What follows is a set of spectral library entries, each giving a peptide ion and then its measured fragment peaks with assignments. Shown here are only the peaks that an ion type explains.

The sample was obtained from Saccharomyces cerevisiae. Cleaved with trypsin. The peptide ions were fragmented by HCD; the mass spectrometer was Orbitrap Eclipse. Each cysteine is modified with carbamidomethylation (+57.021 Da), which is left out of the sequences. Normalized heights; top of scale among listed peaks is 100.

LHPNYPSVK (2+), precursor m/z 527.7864
```
804.4216/100.0 = y7
251.1495/60.9 = b2
430.2650/20.7 = y4
223.1544/17.3 = a2
471.2455/10.8 = y8^2
375.1647/5.1 = internal PNY
658.3190/4.4 = internal PNYPSV
462.2362/3.8 = y8-H2O^2
593.3291/3.5 = y5
786.4126/3.4 = y7-H2O
402.7138/3.1 = y7^2
212.1024/3.1 = internal PN
787.3964/2.6 = y7-NH3
707.3655/2.1 = y6
809.3868/2.0 = b7
```
P(correct): 0.99